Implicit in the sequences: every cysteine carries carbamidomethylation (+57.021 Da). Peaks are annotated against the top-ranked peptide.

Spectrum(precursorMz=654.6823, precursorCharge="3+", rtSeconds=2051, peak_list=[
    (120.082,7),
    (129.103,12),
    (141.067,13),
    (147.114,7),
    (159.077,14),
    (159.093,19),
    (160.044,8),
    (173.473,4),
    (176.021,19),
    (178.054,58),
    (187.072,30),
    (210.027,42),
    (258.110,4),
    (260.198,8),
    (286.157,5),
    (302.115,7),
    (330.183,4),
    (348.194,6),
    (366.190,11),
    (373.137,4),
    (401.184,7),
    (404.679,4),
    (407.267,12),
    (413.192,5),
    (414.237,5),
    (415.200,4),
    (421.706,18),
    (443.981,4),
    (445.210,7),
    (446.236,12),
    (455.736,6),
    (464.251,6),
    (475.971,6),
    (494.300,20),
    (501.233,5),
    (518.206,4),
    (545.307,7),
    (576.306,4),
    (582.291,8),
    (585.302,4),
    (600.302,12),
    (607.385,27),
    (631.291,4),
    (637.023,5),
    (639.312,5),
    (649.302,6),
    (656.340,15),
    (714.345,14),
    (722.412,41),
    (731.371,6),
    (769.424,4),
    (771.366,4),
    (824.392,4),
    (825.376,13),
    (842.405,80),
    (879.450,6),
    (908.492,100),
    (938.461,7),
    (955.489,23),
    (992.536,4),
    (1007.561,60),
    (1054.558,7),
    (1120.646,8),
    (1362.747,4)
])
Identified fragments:
y1 +K	147.114
y2 +L	260.198
y3 +F	407.267
y4 +S	494.300
y5 +L	607.385
y6 +D	722.412
y7 +W	908.492
y8 +V	1007.561
y9 +I	1120.646
y11 +NQ	1362.747
b2 +AD	187.072
b3 +A	258.110
b4 +D	373.137
b5 +K	501.233
b6 +V	600.302
b7 +N	714.345
b8 +Q	842.405
b8^2+	421.706
b9 +I	955.489
b10 +V	1054.558
y1-H2O	129.103
y7-NH3^2+	446.236
b6-H2O	582.291
b8-H2O	824.392
b8-NH3	825.376
b8-NH3^2+	413.192
b9-NH3	938.461
a2	159.077
int(VW)	286.157
int(WD)	302.115
int(LSF-H2O)	330.183
int(LSF)	348.194
int(VWD)	401.184
int(ADKV)	414.237
int(WDL)	415.200
imm F	120.082
imm W	159.093
Best hit: ADADKVNQIVWDLSFLK
Confidence in the match: 0.99
Close rivals: n/a
Mods: none
Elemental formula: C90H140N22O27
Calculated monoisotopic mass: 1961.0258 Da
Intensity explained: 70%
Cleavages seen: 15 of 16
Measured neutral mass: 1961.025 Da
Order not fixed by the main ion series: A1-D2

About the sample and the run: Sample organism: Candidatus Kuenenia stuttgartensis. Experimental condition: run type: fraction series; strain: CSTR1; material: cell extract; extract: size exclusion fraction F3 (0.5 mL); fraction: F3. Proteins were digested with trypsin. MS instrument: Orbitrap Fusion | fragmentation: HCD.